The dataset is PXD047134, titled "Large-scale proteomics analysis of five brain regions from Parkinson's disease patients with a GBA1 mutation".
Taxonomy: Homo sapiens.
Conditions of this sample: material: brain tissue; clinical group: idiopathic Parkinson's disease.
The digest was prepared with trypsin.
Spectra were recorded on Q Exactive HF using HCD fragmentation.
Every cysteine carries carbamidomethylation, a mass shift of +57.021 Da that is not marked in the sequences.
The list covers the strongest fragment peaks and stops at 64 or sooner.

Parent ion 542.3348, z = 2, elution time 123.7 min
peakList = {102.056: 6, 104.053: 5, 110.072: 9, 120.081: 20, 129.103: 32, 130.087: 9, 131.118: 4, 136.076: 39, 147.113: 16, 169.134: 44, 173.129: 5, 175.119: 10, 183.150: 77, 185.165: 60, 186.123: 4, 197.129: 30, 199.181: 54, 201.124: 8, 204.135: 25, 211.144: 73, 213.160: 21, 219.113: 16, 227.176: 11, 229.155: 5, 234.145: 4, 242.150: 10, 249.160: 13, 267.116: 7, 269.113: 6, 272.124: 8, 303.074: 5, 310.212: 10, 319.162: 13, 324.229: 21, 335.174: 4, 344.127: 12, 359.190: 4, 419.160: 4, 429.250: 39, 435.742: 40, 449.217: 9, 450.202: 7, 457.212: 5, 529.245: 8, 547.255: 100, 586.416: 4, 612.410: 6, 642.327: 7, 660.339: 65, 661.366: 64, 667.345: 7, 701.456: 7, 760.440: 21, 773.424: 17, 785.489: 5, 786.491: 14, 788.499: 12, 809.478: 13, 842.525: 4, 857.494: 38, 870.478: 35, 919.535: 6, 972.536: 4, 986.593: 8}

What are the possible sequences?
* LIPVLVNGMK, probability 0.98

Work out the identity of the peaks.
imm(M) (104.053); y1-H2O+ (129.103); y1-NH3+ (130.087); y1+ (147.113); a2+ (199.181); b2+ (227.176); internal IPV (310.212); b3+ (324.229); y3+ (335.174); y8++ (429.250); y4+ (449.217); y6+ (661.366); y7+ (760.440); b8-H2O+ (788.499); y8+ (857.494)